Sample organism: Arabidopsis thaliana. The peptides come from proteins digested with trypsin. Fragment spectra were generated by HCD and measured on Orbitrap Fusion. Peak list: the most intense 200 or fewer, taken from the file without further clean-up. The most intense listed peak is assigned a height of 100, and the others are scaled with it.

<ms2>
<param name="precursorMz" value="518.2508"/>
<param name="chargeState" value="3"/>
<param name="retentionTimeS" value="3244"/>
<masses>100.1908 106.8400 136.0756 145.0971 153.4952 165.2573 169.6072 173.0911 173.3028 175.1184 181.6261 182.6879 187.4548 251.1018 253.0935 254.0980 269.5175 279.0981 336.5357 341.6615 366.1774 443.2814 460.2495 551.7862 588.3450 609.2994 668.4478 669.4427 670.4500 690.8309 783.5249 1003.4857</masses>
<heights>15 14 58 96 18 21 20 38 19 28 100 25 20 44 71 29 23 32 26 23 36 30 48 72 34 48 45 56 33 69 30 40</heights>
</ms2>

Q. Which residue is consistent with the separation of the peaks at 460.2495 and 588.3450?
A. The two peaks differ by 128.0955; this matches lysine (K), residue mass 128.0950.

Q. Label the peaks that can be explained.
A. 136.0756 -> imm. Y, 145.0971 -> a2, 173.0911 -> b2, 175.1184 -> y1, 251.1018 -> int. YD-CO, 279.0981 -> int. YD, 460.2495 -> y4, 551.7862 -> y9++, 588.3450 -> y5, 609.2994 -> y10++, 690.8309 -> y11++, 1003.4857 -> y8

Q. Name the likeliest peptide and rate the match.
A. TAYDVDNWKGVER
ID confidence: very strong, 99%

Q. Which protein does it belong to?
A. Beta-D-xylosidase 4 (BXL4, Q9FLG1), residues 228 to 240 (not unique: other genes encoding it, 3).

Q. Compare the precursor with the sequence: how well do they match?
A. The computed m/z is 518.2512; the error is therefore -0.8 ppm.

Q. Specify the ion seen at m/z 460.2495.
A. The ion y4 gives the peak at m/z 460.2495; it corresponds to the last 4 residues (GVER), charge 1+.

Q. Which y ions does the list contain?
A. y1, y4, y5, y8, y9, y10 and y11.